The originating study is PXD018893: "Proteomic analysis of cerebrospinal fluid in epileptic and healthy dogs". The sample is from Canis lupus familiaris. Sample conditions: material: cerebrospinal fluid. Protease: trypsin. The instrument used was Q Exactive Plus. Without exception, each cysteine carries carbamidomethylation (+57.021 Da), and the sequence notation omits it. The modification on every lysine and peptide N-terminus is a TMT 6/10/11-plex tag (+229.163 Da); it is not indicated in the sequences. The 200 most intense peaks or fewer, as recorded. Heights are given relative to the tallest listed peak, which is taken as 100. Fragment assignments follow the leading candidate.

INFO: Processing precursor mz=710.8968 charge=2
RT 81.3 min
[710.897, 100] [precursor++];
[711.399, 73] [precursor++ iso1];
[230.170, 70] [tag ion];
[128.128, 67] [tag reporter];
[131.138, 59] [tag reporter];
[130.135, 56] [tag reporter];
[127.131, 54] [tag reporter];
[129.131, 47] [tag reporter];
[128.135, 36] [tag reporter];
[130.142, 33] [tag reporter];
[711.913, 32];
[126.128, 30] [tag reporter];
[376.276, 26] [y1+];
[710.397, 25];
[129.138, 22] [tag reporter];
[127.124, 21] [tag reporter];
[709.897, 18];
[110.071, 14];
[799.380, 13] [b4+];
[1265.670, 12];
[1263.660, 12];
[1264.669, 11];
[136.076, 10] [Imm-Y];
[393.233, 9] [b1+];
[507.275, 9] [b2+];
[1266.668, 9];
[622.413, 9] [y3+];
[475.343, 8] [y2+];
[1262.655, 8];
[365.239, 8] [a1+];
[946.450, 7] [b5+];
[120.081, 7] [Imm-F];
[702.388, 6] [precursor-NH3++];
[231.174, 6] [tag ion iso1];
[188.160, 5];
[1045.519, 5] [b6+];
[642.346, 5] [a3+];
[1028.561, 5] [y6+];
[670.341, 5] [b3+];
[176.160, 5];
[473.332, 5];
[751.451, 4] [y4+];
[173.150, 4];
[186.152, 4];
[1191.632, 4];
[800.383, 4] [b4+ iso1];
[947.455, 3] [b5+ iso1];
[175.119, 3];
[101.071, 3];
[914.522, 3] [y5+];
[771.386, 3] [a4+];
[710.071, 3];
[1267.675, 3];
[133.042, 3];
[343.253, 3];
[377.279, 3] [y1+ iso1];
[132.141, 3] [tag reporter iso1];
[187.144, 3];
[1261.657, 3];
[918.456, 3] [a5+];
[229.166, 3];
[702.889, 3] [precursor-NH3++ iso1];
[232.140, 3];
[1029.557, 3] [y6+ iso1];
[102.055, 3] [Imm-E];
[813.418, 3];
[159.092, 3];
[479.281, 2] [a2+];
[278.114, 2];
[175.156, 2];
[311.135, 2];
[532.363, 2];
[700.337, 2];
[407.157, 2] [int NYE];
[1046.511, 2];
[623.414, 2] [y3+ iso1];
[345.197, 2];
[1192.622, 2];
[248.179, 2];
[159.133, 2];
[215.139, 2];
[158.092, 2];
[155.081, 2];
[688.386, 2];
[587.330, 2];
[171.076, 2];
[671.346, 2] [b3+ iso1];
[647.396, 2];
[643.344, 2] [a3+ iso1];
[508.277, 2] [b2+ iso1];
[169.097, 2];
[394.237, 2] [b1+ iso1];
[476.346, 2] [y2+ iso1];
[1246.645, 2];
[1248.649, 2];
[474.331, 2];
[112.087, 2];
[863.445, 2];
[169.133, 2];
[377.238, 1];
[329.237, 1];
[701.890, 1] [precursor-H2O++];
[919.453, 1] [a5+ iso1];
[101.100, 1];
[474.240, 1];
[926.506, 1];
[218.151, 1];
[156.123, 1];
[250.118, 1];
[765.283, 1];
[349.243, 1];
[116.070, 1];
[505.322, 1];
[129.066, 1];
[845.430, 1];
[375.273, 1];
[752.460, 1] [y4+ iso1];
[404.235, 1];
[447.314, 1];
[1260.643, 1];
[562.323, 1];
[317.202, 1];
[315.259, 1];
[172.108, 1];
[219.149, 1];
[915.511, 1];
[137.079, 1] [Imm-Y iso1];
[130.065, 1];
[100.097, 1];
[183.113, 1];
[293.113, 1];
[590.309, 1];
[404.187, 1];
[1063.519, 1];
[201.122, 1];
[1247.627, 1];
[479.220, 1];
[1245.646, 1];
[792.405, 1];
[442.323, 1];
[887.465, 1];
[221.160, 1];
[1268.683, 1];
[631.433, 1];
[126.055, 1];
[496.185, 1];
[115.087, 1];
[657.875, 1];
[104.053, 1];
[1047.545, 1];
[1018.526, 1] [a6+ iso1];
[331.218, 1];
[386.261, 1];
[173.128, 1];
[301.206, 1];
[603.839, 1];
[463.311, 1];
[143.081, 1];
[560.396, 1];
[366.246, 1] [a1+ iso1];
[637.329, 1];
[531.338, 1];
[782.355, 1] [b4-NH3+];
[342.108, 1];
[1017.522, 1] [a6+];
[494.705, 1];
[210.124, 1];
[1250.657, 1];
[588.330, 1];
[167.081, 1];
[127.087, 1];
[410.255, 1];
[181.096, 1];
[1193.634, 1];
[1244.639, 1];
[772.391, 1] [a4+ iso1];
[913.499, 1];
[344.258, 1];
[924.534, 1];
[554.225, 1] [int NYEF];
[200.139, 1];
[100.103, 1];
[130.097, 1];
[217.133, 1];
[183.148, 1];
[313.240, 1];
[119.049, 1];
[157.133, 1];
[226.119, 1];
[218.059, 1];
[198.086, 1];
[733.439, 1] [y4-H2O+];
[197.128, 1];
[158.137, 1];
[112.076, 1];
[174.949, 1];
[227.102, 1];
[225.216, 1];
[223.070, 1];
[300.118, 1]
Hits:
1) YNYEFVK (almost certain)
PTMs: only the fixed ones; Chemical formula: C63[13C]8H103N11[15N]2O17; Calculated mass: 1419.7804 Da; Explained intensity: 72%; Bonds covered: 6 of 6; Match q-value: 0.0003; Residues whose order the peaks leave open: none